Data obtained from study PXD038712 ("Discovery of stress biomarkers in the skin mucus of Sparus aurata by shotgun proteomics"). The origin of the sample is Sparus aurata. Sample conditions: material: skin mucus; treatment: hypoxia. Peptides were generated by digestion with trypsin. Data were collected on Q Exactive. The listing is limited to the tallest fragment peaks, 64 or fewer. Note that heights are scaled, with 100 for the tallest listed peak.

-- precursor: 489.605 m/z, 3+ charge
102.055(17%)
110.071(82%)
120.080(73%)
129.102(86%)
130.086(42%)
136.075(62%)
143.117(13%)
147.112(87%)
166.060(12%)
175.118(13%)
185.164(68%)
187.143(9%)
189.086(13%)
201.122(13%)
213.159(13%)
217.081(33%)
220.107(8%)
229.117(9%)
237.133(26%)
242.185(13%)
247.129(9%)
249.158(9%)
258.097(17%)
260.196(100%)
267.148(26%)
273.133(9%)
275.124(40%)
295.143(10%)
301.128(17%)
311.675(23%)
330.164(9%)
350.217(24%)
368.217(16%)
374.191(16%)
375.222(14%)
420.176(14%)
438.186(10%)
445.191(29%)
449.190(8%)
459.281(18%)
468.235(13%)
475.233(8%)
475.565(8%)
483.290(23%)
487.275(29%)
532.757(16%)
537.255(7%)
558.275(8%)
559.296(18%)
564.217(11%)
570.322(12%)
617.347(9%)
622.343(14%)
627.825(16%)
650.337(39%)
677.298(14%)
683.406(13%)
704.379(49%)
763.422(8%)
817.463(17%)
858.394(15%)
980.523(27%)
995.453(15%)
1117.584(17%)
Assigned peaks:
147.11: y1 +K
260.20: y2 +I
375.22: y3 +D
617.35: y5 +EL
704.38: y6 +S
817.46: y7 +I
980.52: y8 +Y
1117.58: y9 +H
559.30: y9^2
627.83: y10^2 +H
213.16: b2 +IV
350.22: b3 +H
487.28: b4 +H
650.34: b5 +Y
763.42: b6 +I
129.10: y1-18
130.09: y1-17
242.19: y2-18
185.16: a2
459.28: a4
622.34: a5
189.09: internal SE-28
201.12: internal IS
217.08: internal SE
229.12: internal LD
237.13: internal VH
247.13: internal HH-28
273.13: internal HY-28
275.12: internal HH
301.13: internal HY
330.16: internal ISE
374.19: internal VHH
438.19: internal HHY
445.19: internal SELD
537.26: internal VHHY
102.06: imm E
110.07: imm H
136.08: imm Y
Call: IVHHYISELDIK
Certainty: confident
Mods: none
Explained intensity: 73%
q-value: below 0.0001
Precursor neutral mass: 1465.793 Da
Order not shown by the fragments: I1-V2, E8-L9